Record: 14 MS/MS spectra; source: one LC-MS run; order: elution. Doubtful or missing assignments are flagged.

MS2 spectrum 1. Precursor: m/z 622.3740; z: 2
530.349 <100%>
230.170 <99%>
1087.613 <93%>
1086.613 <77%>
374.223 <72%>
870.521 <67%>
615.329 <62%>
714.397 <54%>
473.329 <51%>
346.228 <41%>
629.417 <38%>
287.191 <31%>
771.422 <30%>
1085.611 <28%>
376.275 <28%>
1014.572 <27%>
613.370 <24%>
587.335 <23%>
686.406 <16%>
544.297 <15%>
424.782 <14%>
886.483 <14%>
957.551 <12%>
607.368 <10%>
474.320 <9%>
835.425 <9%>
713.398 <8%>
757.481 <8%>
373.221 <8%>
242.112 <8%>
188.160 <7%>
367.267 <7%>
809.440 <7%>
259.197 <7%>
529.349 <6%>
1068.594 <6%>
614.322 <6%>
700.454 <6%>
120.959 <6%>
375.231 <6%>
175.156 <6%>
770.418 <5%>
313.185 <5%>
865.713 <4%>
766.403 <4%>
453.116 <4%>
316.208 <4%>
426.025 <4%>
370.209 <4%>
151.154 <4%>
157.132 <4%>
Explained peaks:
530.349: y3
230.170: cleaved tag
374.223: b2
870.521: y7
615.329: b5
714.397: b6
473.329: y2
346.228: a2
629.417: y4
287.191: b1
771.422: b7
376.275: y1
613.370: p-H2O++
587.335: a5
686.406: a6
544.297: b4
957.551: y8
757.481: y6
242.112: int. P[+15.9949]GA
259.197: a1
700.454: y5
Possible sequences:
#1 [+229.1629]-GSP[+15.9949]GAVGPK[+229.1629] | 90%
Calculated mass: 1242.7338 Da
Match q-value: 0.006
Protein match: Collagen alpha-1(I) chain (COL1A1, P02457)
Stretches of unproven order: none

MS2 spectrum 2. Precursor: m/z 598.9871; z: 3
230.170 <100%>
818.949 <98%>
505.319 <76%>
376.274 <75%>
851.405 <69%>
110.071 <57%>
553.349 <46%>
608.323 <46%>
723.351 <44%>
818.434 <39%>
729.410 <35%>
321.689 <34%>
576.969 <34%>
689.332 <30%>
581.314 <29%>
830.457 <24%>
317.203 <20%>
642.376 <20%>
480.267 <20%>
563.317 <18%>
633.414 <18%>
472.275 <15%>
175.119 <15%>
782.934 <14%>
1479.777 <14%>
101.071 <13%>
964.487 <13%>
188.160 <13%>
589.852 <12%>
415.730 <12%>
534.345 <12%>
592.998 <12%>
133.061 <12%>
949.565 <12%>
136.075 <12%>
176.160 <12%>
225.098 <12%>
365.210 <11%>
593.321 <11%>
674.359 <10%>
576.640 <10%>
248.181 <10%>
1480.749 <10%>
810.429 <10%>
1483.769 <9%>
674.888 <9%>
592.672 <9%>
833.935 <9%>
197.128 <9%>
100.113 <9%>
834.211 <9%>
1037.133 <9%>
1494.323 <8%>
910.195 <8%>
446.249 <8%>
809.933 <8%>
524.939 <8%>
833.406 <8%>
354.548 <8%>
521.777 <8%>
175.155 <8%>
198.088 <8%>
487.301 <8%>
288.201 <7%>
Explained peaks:
230.170: cleaved tag
505.319: y2
376.274: y1
851.405: b5
110.071: H immonium
608.323: b3
723.351: b4
729.410: y4
321.689: y3++
830.457: y5
317.203: b1
642.376: y3
480.267: b2
472.275: y6++
101.071: Q immonium
964.487: b6
415.730: y5++
136.075: Y immonium
225.098: int. SH
365.210: y4++
833.406: b5-H2O
487.301: y2-H2O
Possible sequences:
#1 [+229.1629]-SYQN[+0.9840]QITSHEK[+229.1629] picked at isotope +1 | 90%
Calculated mass: 1792.9361 Da
Protein match: MIA SH3 domain ER export factor 2 (MIA2, A0A8V0XYE4)
Stretches of unproven order: none

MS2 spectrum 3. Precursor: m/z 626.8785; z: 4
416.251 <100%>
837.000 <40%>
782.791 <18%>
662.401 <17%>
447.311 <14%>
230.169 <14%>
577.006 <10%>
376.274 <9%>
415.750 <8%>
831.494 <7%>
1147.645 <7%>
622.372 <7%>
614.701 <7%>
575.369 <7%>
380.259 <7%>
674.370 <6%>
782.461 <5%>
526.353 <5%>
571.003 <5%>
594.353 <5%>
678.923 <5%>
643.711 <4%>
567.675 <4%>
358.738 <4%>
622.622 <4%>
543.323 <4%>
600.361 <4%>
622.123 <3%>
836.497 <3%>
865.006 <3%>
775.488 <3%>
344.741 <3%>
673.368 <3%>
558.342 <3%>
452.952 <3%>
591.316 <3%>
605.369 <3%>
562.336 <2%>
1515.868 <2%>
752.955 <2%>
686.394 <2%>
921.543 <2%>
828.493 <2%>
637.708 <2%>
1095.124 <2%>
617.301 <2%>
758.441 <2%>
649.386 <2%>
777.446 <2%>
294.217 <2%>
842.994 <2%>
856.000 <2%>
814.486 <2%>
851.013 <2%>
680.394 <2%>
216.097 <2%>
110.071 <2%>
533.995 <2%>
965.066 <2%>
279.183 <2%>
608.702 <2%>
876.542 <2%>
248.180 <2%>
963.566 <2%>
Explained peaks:
416.251: b3++
837.000: y12++
662.401: y4
447.311: y2
230.169: cleaved tag
577.006: b10+++
376.274: y1
831.494: b3
1147.645: y9
622.372: p-NH3++++
614.701: b11+++
575.369: y3
526.353: int. PAK[+229.1629]
678.923: b6++
643.711: b12+++
358.738: b2++
622.622: p-NH3++++ iso1
543.323: b9+++
622.123: p-H2O++++
865.006: b10++
775.488: y5
452.952: b6+++
752.955: y10++
686.394: b13+++
921.543: b11++
828.493: y12-NH3++
294.217: b1++
856.000: b10-H2O++
814.486: b9++
216.097: int. SQ
965.066: b12++
963.566: y7
Possible sequences:
#1 [+229.1629]-K[+229.1629]EDPAK[+229.1629]PSSTISQAK[+229.1629] picked at isotope +1 | 99%
Calculated mass: 2502.4829 Da
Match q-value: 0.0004
Stretches of unproven order: P4-A5, P7-S8

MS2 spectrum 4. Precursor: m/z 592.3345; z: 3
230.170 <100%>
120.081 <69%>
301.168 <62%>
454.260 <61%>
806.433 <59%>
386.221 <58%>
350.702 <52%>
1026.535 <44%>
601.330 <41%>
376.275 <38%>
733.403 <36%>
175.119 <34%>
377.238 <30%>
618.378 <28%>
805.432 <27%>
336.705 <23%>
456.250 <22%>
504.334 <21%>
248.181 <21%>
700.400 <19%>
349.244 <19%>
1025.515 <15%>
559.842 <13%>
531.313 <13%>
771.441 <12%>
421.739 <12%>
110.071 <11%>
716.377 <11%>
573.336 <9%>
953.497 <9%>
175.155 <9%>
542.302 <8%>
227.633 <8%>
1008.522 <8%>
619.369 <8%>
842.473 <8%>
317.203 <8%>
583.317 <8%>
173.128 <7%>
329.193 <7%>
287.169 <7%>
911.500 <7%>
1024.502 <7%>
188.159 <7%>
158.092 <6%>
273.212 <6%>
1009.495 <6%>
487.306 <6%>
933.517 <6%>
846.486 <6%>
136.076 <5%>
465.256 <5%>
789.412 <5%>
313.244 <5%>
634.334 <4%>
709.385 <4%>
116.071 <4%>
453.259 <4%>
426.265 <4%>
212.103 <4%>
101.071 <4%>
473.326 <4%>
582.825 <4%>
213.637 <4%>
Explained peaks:
230.170: cleaved tag
120.081: F immonium
301.168: b3++
454.260: b2
386.221: b5++
350.702: b4++
601.330: b3
376.275: y1
733.403: y4
618.378: y3
456.250: b7-H2O++
504.334: y2
700.400: b4
771.441: b5
421.739: b6++
110.071: H immonium
716.377: y4-NH3
573.336: a3
227.633: b2++
842.473: b6
317.203: b1
583.317: b3-H2O
911.500: b7-H2O
487.306: y2-NH3
933.517: y6
846.486: y5
465.256: b7++
426.265: a2
101.071: Q immonium
Possible sequences:
#1 [+229.1629]-SHFVAASLN[+0.9840]NQK[+229.1629] | 80%
#2 [+229.1629]-SHFVAASLNN[+0.9840]QK[+229.1629] | 15%
Positional isomers that this scan does not fully resolve.
Protein match: ATP-dependent RNA helicase DDX42 (DDX42, Q5F485)

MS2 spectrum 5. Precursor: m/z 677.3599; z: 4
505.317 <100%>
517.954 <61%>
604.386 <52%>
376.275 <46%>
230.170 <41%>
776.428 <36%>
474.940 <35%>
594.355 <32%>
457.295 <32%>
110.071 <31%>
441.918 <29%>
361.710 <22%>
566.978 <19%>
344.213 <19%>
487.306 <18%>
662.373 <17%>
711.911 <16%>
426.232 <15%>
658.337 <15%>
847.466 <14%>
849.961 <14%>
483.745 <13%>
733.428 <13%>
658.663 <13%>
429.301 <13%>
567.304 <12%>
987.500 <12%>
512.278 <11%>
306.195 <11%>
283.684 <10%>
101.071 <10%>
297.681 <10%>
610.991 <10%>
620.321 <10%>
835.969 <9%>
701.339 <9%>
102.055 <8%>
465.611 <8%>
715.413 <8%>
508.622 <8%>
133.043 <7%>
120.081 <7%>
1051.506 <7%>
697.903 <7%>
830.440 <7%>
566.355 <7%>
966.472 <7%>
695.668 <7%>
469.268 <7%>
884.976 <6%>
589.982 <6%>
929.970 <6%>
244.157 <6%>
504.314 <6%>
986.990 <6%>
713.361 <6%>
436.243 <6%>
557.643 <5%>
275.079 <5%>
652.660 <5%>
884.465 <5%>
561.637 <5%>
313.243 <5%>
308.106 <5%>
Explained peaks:
505.317: y2
517.954: b9+++
604.386: y3
376.275: y1
230.170: cleaved tag
776.428: b9++
474.940: b8+++
594.355: b3
457.295: b2
110.071: H immonium
441.918: b7+++
361.710: b4++
566.978: b10+++
344.213: b1
487.306: y2-H2O
662.373: b7++
711.911: b8++
426.232: b5++
658.337: b12+++
847.466: y5
849.961: b10++
483.745: b6++
733.428: y4
429.301: a2
987.500: b12++ iso1
101.071: Q immonium
297.681: b3++
620.321: b11+++
102.055: E immonium
715.413: y4-H2O
133.043: C(cam) immonium
120.081: F immonium
830.440: y5-NH3
566.355: a3
929.970: b11++
244.157: y2-H2O++
986.990: b12++
275.079: int. C[+57.0215]N
308.106: int. FC[+57.0215]
Possible sequences:
#1 [+229.1629]-NIHQEDK[+229.1629]VEFC[+57.0215]NEVEK[+229.1629] picked at isotope +1 | 99%
Calculated mass: 2704.4099 Da
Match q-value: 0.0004
Stretches of unproven order: none

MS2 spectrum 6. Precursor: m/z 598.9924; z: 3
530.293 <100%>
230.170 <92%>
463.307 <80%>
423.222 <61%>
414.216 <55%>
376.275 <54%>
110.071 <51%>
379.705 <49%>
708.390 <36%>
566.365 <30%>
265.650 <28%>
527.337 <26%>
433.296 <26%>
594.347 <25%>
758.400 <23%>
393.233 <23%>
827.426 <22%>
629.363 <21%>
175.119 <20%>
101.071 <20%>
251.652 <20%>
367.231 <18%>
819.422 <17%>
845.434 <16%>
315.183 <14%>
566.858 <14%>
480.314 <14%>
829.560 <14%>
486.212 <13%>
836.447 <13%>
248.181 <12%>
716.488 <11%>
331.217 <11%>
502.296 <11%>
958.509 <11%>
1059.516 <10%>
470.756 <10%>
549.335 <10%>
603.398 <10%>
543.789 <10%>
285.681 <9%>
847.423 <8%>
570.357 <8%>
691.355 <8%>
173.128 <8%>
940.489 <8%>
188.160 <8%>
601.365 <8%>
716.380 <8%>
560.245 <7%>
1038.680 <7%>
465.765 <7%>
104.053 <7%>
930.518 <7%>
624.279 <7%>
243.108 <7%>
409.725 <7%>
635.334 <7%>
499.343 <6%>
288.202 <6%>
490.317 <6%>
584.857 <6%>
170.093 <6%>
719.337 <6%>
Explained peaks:
530.293: b2
230.170: cleaved tag
463.307: y2
423.222: b5++
414.216: b5-H2O++
376.275: y1
110.071: H immonium
379.705: b4++
708.390: y4
265.650: b2++
594.347: y3
758.400: b4
393.233: b1
827.426: b5-H2O
629.363: b3
101.071: Q immonium
819.422: y5-NH3
845.434: b5
315.183: b3++
836.447: y5
502.296: a2
958.509: b6
470.756: b6-H2O++
543.789: b7++
601.365: a3
104.053: M immonium
930.518: a6
243.108: int. QN
409.725: y5-H2O++
Possible sequences:
#1 [+229.1629]-YHVESLQNMSK[+229.1629] picked at isotope +1 | 99%
Calculated mass: 1792.9547 Da
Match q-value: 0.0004
Protein match: HEXIM P-TEFb complex subunit 1 (HEXIM1, A0A8V1A277)
Stretches of unproven order: none

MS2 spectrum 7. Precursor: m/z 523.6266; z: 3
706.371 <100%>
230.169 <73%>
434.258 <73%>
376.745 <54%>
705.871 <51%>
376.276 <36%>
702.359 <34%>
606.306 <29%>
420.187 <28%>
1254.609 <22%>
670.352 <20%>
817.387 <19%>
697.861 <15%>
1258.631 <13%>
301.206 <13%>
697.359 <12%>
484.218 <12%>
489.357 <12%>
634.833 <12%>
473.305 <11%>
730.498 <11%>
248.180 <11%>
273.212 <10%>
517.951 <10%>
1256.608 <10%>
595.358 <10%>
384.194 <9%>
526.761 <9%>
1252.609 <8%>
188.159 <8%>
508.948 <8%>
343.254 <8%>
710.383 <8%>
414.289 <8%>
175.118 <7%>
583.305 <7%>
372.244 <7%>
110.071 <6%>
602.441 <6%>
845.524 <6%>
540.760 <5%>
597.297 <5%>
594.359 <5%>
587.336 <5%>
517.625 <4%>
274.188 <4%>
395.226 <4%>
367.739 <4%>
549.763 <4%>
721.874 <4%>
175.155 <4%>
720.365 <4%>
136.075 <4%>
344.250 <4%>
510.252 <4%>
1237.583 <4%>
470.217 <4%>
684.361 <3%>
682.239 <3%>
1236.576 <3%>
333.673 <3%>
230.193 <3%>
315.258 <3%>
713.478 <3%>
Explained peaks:
230.169: cleaved tag
434.258: y5++
376.276: y1
702.359: b5
301.206: b1
489.357: y2
634.833: y9++
730.498: y4
273.212: a1
517.951: p-NH3+++
372.244: b2
602.441: y3
587.336: b4
517.625: p-H2O+++
344.250: a2
713.478: y4-NH3
Possible sequences:
#1 [+229.1629]-AATNDDQLLK[+229.1629] with a sodium ion in place of a proton (+21.982 Da) (unlocalised) | 90%
Protein match: Talin-1 (TLN1, P54939)

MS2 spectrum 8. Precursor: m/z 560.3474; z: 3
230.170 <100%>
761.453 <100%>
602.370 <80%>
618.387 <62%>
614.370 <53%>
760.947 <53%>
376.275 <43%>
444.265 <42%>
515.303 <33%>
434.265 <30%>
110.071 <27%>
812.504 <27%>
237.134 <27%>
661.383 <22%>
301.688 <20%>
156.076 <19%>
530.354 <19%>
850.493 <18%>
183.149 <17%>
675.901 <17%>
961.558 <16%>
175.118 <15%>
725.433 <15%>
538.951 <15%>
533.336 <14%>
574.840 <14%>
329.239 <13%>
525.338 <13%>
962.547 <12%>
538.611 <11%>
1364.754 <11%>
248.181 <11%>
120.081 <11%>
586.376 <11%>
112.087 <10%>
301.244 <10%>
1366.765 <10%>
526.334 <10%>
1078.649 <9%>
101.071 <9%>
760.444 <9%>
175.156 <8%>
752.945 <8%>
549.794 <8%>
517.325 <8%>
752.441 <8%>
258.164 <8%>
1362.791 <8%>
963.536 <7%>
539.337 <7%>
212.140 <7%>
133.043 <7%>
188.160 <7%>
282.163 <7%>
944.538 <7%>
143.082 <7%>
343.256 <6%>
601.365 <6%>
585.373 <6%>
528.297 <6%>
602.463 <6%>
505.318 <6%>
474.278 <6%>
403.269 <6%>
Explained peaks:
230.170: cleaved tag
602.370: y3
618.387: y9++
614.370: b4
376.275: y1
444.265: b2
515.303: b3
434.265: b6++
812.504: y5
301.688: y3++
850.493: b6-NH3
675.901: y10++
533.336: y7++
329.239: b1
586.376: a4
112.087: R-NH3 immonium
301.244: a1
539.337: b8++
505.318: y2
474.278: b7-NH3++
Possible sequences:
#1 [+229.1629]-VN[+0.9840]AVPRPIPEK[+229.1629] | 99%
Calculated mass: 1678.0183 Da
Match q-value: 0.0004
Protein match: Transmembrane 9 superfamily member (TM9SF3, A0A8V0ZCD6)
Stretches of unproven order: P5-R6, P7-I8

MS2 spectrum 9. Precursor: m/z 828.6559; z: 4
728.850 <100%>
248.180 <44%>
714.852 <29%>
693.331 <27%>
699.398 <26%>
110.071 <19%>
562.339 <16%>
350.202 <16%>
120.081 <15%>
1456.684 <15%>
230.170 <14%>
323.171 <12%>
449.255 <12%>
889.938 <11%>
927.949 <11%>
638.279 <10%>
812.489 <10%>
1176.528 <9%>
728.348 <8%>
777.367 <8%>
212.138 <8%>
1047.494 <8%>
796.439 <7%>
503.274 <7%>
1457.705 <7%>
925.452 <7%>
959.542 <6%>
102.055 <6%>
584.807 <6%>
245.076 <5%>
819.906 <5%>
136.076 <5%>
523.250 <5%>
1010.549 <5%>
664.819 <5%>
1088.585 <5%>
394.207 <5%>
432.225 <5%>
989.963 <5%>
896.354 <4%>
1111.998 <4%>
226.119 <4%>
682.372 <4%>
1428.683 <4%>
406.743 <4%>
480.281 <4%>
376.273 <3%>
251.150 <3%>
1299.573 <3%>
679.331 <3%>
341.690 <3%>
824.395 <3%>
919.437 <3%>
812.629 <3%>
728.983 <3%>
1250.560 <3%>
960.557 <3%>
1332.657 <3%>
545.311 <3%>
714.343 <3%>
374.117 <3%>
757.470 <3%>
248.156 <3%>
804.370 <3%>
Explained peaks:
699.398: y4
110.071: H immonium
562.339: y3
350.202: y4++
230.170: cleaved tag
812.489: y5
1176.528: b16-NH3++
102.055: E immonium
136.076: Y immonium
1111.998: b15-H2O++
682.372: y4-NH3
406.743: y5++
376.273: y1
341.690: y4-NH3++
545.311: b3
Possible sequences:
#1 [+229.1629]-SEVDYEEEK[+229.1629]GWDEDAQEIHEGK[+229.1629] picked at isotope +2 | 60%
#2 none of these | 40%

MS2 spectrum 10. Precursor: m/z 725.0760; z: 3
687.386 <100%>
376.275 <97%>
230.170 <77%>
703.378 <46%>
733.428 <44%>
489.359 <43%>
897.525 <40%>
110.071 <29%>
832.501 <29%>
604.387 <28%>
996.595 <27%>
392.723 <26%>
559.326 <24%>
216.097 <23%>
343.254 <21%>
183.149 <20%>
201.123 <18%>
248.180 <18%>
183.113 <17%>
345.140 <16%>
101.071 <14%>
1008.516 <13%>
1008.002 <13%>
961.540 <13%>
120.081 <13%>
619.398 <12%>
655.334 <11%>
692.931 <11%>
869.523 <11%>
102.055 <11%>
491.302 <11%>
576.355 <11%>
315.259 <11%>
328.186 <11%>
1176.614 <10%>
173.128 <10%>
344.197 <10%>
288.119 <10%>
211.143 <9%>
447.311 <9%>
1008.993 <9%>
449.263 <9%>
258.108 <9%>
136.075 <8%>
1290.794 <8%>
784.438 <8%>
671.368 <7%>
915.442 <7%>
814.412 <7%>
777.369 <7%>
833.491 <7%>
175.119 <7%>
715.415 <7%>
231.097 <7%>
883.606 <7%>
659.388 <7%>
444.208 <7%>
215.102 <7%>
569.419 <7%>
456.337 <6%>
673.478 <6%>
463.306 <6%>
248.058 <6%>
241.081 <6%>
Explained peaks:
687.386: b4
376.275: y1
230.170: cleaved tag
733.428: y4
489.359: y2
897.525: b6
832.501: y5
604.387: y3
996.595: b7
559.326: b3
216.097: int. SQ
343.254: b1
183.149: int. PL-CO
345.140: int. SEQ
101.071: Q immonium
961.540: y6
869.523: a6
102.055: E immonium
315.259: a1
211.143: int. PL
258.108: int. EQ
784.438: b5
715.415: y4-H2O
659.388: a4
444.208: int. VSQE
Possible sequences:
#1 [+229.1629]-LSEQPLVSQEVEDLK[+229.1629] picked at isotope +1 | 99%
Calculated mass: 2171.2091 Da
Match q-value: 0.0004
Protein match: Golgin A3 (GOLGA3, A0A8V0ZGC2)
Stretches of unproven order: S2-E3, S8-Q9

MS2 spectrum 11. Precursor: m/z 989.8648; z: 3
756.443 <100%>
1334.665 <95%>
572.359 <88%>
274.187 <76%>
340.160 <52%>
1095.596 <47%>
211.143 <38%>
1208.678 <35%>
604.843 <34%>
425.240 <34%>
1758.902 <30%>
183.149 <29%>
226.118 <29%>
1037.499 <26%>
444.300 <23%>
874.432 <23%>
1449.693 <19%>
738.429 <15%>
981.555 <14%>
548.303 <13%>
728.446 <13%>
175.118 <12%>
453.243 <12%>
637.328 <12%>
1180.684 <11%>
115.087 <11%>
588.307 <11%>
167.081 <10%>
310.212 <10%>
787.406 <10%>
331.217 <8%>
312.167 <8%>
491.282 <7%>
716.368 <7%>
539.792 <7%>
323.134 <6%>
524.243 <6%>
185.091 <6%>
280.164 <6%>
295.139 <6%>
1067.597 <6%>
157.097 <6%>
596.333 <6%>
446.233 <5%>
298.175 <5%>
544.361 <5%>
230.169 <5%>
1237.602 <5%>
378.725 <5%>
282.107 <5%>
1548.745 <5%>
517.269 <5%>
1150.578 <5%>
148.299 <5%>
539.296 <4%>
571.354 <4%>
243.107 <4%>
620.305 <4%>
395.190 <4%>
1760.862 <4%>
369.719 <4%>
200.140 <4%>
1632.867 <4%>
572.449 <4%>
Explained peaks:
175.118: y1
331.217: y2
596.333: y6-NH3
230.169: cleaved tag
Possible sequences:
#1 [+229.1629]-PEPRGAVSSPPLPPPPEEPPPPAGGRR | 25%
#2 [+229.1629]-LLTMLMEFAGGPPGMPPFASYILQR picked at isotope +1 | 20%
#3 none of these | 55%
More than one sequence is compatible with the scan.

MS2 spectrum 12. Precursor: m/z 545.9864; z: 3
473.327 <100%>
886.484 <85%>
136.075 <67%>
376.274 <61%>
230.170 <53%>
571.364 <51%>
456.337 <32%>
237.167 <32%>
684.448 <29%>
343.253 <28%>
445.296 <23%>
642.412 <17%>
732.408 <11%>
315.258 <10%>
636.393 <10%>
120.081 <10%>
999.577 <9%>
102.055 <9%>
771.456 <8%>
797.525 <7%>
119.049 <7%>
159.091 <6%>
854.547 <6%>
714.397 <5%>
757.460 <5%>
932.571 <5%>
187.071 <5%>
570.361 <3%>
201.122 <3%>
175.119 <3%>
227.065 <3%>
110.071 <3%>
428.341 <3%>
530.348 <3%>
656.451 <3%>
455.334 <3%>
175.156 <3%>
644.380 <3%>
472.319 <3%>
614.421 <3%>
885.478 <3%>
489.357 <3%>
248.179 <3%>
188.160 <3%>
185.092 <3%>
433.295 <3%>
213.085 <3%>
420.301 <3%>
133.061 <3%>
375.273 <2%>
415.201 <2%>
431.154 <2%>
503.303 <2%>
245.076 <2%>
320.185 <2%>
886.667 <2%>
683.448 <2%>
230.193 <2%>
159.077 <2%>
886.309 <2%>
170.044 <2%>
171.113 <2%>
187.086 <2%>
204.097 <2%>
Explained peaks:
473.327: y2
886.484: b5
136.075: Y immonium
376.274: y1
230.170: cleaved tag
456.337: b2
237.167: y2++
343.253: b1
642.412: b3
315.258: a1
636.393: y3
999.577: b6
102.055: E immonium
771.456: b4
159.091: W immonium
227.065: int. ED-H2O
428.341: a2
614.421: a3
431.154: int. WED
245.076: int. ED
Possible sequences:
#1 [+229.1629]-IIWEDIYPK[+229.1629] picked at isotope +1 | 90%
Calculated mass: 1633.9485 Da
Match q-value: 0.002
Protein match: Glycogen debranching enzyme (AGL, A0A8V0ZQ64)
Stretches of unproven order: none

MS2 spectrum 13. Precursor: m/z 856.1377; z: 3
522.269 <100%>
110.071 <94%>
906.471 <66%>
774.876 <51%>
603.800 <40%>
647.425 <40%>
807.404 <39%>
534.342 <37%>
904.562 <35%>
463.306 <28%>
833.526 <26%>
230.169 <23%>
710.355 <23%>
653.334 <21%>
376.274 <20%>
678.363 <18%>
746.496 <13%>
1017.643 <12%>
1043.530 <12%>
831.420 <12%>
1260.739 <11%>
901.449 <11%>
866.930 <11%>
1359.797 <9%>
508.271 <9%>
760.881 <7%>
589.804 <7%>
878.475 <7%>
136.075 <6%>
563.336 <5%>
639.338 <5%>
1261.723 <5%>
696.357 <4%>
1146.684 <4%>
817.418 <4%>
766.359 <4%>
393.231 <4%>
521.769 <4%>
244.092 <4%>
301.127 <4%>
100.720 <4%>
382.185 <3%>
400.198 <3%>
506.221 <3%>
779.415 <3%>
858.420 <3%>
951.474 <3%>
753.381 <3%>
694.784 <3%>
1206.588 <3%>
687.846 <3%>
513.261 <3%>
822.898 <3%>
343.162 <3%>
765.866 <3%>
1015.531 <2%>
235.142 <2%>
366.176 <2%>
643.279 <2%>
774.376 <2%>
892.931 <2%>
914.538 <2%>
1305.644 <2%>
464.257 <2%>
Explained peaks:
522.269: b7++
110.071: H immonium
906.471: b6
774.876: b11++
603.800: b8++
647.425: y4
807.404: b5
534.342: y3
904.562: y7
463.306: y2
833.526: y6
230.169: cleaved tag
710.355: b10++
653.334: b9++
376.274: y1
678.363: b4
746.496: y5
1017.643: y8
1043.530: b7
831.420: b12++
1260.739: y10
901.449: b14-H2O++
866.930: b13++
1359.797: y11
878.475: a6
136.075: Y immonium
563.336: b3
1146.684: y9
766.359: b11-NH3++
393.231: b1
244.092: int. NE
301.127: int. HY
400.198: int. VHY
506.221: int. YVNE
779.415: a5
858.420: b13-NH3++
951.474: b15-NH3++
1206.588: b8
513.261: b7-H2O++
822.898: b12-NH3++
343.162: int. VNE
765.866: b11-H2O++
1015.531: a7
366.176: int. EVH
Possible sequences:
#1 [+229.1629]-YAVDEVHYVNEIASVLASK[+229.1629] picked at isotope +1 | 99%
Calculated mass: 2564.3892 Da
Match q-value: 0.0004
Stretches of unproven order: A2-V3

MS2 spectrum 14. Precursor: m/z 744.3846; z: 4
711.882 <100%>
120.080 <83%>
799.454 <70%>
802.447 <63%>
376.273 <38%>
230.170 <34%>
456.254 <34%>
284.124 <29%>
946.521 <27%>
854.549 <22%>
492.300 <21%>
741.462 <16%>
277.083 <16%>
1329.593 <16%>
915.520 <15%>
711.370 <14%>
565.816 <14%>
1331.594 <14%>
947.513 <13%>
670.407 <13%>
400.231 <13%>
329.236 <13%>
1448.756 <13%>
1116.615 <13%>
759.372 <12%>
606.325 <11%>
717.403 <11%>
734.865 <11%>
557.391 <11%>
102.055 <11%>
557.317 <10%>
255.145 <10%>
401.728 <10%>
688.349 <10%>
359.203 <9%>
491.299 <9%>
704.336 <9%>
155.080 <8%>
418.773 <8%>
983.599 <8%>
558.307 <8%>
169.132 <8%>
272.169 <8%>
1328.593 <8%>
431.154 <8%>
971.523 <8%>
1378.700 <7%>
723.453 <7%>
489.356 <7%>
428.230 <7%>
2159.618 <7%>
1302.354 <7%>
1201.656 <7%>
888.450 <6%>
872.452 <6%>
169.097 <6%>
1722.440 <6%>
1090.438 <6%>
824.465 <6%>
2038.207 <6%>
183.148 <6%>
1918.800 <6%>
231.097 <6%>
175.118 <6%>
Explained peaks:
120.080: F immonium
799.454: b5
230.170: cleaved tag
456.254: y4
946.521: b6
670.407: b4
329.236: b1
1116.615: b8
759.372: y7
102.055: E immonium
557.317: b3
255.145: y2-NH3
688.349: y6
359.203: y3
272.169: y2
431.154: int. P[+15.9949]GEM
971.523: y9
428.230: y8-NH3++
872.452: y8
175.118: y1
Possible sequences:
#1 [+229.1629]-VPMLEFVAP[+15.9949]GEMPAGTEVLATMPSPR picked at isotope +2 | 60%
#2 [+229.1629]-VPMLEFVAPGEM[+15.9949]PAGTEVLATMPSPR picked at isotope +2 | 35%
Positional isomers that this scan does not fully resolve.
Protein match: Sulfotransferase (SULT1B, A0A8V0XP18)

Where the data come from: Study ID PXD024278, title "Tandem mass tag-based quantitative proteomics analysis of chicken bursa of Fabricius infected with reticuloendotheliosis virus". Sample source (organism): Gallus gallus. Conditions of this sample: strain: specific-pathogen-free chicken; material: bursa of Fabricius; fraction: 5. Proteins were subjected to digestion with trypsin. Run on Q Exactive Plus, fragmented with HCD.